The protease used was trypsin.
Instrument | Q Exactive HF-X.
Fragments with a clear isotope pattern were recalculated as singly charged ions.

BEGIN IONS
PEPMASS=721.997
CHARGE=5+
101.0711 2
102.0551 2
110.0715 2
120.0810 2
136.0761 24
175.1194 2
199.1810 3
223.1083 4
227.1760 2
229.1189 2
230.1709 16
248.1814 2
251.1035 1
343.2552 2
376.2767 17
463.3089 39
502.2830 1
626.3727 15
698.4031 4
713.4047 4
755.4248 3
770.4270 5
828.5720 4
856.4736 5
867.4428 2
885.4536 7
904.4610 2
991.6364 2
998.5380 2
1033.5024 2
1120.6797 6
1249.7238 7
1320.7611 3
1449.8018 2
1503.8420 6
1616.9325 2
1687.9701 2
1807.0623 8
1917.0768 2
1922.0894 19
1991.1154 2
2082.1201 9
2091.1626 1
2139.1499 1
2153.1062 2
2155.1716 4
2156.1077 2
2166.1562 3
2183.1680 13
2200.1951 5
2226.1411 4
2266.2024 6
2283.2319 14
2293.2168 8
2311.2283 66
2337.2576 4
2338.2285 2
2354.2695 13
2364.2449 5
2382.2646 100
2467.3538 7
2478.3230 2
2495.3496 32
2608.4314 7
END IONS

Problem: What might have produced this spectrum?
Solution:
1. [+229.1629]-IQK[+229.1629]YEEAEK[+229.1629]DC[+57.0215]TQAILLDGSYSK[+229.1629] (almost certain, 99%)

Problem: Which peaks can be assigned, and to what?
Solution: b14 2382.26 | b13 2311.23 | y2 463.31 | b15 2495.35 | imm(Y) 136.08 | b10 1922.09 | y1 376.28 | whole tag 230.17 | y3 626.37 | a13 2283.23 | b12 2183.17 | a14 2354.27 | b11 2082.12 | b9 1807.06 | b13-H2O 2293.22 | a15 2467.35 | y6 885.45 | b16 2608.43 | b6 1249.72 | b5 1120.68 | b14-H2O 2364.24 | y5 770.43 | b3 828.57 | internal-SY-CO 223.11 | a12 2155.17 | y4 713.40 | b7 1320.76 | b12-NH3 2166.16 | internal-IL-CO 199.18 | b4 991.64 | y6-H2O 867.44 | y7 998.54 | imm(Q) 101.07 | b8 1449.80 | internal-LD 229.12 | imm(E) 102.06 | internal-IL 227.18 | b15-NH3 2478.32 | b1 343.26 | internal-SY 251.10 | y15-H2O 2139.15

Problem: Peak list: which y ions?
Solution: y1, y2, y3, y4, y5, y6 and y7.

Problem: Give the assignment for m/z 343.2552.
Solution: m/z 343.2552 = b1; the first residue (I), charge 1+.

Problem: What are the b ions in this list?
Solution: b1, b3, b4, b5, b6, b7, b8, b9, b10, b11, b12, b13, b14, b15 and b16.